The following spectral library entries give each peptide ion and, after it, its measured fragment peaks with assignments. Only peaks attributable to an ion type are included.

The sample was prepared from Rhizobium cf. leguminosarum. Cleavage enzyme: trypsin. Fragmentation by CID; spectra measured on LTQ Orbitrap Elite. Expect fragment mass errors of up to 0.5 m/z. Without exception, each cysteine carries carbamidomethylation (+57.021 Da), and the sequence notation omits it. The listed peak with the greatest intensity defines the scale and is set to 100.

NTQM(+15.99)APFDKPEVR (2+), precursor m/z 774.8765
(273.93,13) = y2
(491.00,6) = b4
(500.15,23) = y4
(501.02,4) = y4 13C
(544.03,7) = b5-H2O
(562.05,8) = b5
(628.21,38) = y5
(629.24,11) = y5 13C
(658.18,5) = y11-H2O²⁺
(667.19,4) = y11²⁺
(717.69,7) = y12²⁺
(743.18,100) = y6
(744.17,6) = y6 13C
(765.70,19) = p-H2O²⁺
(904.21,5) = b8-NH3
(921.23,10) = b8
(922.15,4) = b8 13C
(987.43,45) = y8
(988.38,20) = y8 13C
(1058.45,14) = y9
(1059.40,6) = y9 13C
(1205.41,8) = y10
(1206.56,5) = y10 13C
(1275.46,7) = b11
(1276.45,5) = b11 13C
Confidence: 0.99

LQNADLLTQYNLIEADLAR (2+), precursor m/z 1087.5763
(474.15,13) = y4
(545.10,13) = y5
(638.18,18) = b6-NH3
(674.16,59) = y6
(675.19,14) = y6 13C
(768.26,20) = b7
(787.34,29) = y7
(900.35,14) = y8
(980.31,13) = b9-NH3
(1014.40,50) = y9
(1015.39,18) = y9 13C
(1160.48,15) = b10
(1177.50,96) = y10
(1178.52,47) = y10 13C
(1305.55,50) = y11
(1306.55,34) = y11 13C
(1387.60,18) = b12
(1388.63,20) = y12-H2O
(1406.64,100) = y12
(1407.62,76) = y12 13C
(1482.73,12) = b13-H2O
(1500.68,23) = b13
(1519.72,54) = y13
(1520.56,27) = y13 13C
(1747.85,20) = y15
(1748.77,12) = y15 13C
Confidence: 0.99

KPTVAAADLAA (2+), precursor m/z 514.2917
(160.84,5) = y2
(389.09,4) = y4
(426.08,7) = b4
(434.09,42) = b9²⁺
(442.09,3) = y5-H2O
(469.59,100) = b10²⁺
(497.18,7) = b5
(505.03,9) = p-H2O²⁺
(568.10,6) = b6
(639.21,6) = b7
(754.18,7) = b8
(755.29,3) = b8 13C
(867.34,38) = b9
(868.36,18) = b9 13C
(938.44,3) = b10
Confidence: 0.99